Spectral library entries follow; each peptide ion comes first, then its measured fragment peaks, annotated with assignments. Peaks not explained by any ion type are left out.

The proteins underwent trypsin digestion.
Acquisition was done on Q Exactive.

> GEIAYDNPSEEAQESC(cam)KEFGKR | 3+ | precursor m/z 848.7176
185.092 [1] "int(PS)"
185.129 [2] "int(IA)"
187.072 [12] "b(2)"
207.113 [5] "int(AY-CO)"
230.077 [1] "int(DN)"
235.108 [2] "int(AY)"
243.134 [3] "int(EI)"
258.109 [1] "int(QE)"
272.160 [4] "a(3)"
279.098 [6] "int(YD)"
300.156 [18] "b(3)"
350.135 [2] "int(AYD)"
360.237 [4] "y(3)"
371.194 [4] "b(4)"
393.141 [1] "int(YDN)"
443.179 [4] "int(PSEE)"
463.218 [1] "int(IAYD)"
464.180 [1] "int(AYDN)"
507.305 [9] "y(4)"
514.215 [1] "int(PSEEA)"
636.350 [6] "y(5)"
764.443 [4] "y(6)"
882.403 [7] "y(15)-H2O(2+)"
924.469 [5] "y(7)"
1005.944 [5] "y(17)(2+)"
1011.508 [15] "y(8)"
1078.474 [2] "y(18)-H2O(2+)"
1113.987 [2] "y(19)-H2O(2+)"
1140.550 [15] "y(9)"
1251.584 [3] "y(10)-NH3"
1268.609 [13] "y(10)"
1339.647 [25] "y(11)"
1468.688 [11] "y(12)"
1597.738 [6] "y(13)"
1684.760 [13] "y(14)"
1781.817 [100] "y(15)"
1878.835 [8] "y(16)-NH3"
1895.857 [40] "y(16)"
2010.881 [22] "y(17)"
2173.951 [41] "y(18)"
2244.989 [40] "y(19)"
Posterior probability: 99%

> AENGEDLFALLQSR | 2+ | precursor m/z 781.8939
101.071 [6] "imm(Q)"
102.055 [34] "imm(E)"
120.081 [77] "imm(F)"
158.092 [8] "y(1)-NH3"
172.071 [13] "int(NG)"
173.092 [33] "a(2)"
175.118 [33] "y(1)"
185.128 [9] "int(AL)"
201.086 [27] "b(2)"
219.113 [5] "int(FA)"
245.124 [8] "y(2)-NH3"
262.152 [7] "y(2)"
390.207 [14] "y(3)"
416.138 [12] "int(NGED)"
503.290 [33] "y(4)"
616.375 [36] "y(5)"
687.414 [83] "y(6)"
834.480 [100] "y(7)"
947.558 [40] "y(8)"
1062.582 [55] "y(9)"
1248.642 [12] "y(11)"
1362.676 [9] "y(12)"
Posterior probability: 99%